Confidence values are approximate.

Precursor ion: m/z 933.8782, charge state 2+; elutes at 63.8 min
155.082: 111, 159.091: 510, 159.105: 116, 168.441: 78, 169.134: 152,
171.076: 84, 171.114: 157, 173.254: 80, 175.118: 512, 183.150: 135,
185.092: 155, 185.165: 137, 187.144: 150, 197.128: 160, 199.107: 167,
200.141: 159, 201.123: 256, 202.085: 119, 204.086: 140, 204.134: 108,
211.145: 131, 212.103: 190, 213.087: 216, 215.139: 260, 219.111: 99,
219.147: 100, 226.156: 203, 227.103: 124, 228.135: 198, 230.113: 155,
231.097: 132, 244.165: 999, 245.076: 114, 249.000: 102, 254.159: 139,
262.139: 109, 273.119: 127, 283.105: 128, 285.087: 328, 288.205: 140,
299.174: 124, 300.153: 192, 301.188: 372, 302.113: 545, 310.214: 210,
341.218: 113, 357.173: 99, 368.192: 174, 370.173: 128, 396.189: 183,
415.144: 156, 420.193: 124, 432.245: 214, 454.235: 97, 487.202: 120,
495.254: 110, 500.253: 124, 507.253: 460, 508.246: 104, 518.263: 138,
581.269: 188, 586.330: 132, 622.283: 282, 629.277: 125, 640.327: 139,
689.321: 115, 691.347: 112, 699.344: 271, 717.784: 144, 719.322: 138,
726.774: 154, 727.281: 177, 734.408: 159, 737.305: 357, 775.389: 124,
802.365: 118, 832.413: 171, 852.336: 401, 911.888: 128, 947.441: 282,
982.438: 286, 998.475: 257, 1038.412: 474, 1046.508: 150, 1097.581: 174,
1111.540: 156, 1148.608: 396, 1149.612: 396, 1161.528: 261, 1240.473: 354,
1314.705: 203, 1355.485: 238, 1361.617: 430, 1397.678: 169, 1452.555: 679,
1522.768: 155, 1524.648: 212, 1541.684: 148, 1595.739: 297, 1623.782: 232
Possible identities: {"WDLPDSDWDN(+0.98)DSSSAR": "99%"}
Modifications: deamidation on N10; Theoretical neutral mass: 1865.7340 Da; Precursor mass error: +4.2 ppm; Matched intensity: 26%; Bonds covered: 10 of 15; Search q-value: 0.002; Species: Zalophus californianus; Neutral mass: 1865.742 Da
Ion assignments:
- 159.091: imm W
- 175.118: y1
- 302.113: b2
- 415.144: internal PDSD
- 507.253: y5
- 622.283: y6
- 717.784: y13-H2O^2
- 726.774: y13^2
- 727.281: y13^2 isotope
- 737.305: y7
- 852.336: y8
- 1038.412: y9
- 1240.473: y11
- 1355.485: y12
- 1452.555: y13

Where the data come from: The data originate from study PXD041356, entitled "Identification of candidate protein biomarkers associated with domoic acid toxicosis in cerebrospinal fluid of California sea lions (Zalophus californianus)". The sample derives from Zalophus californianus. Protein cleavage by trypsin. MS instrument: Orbitrap Fusion Lumos.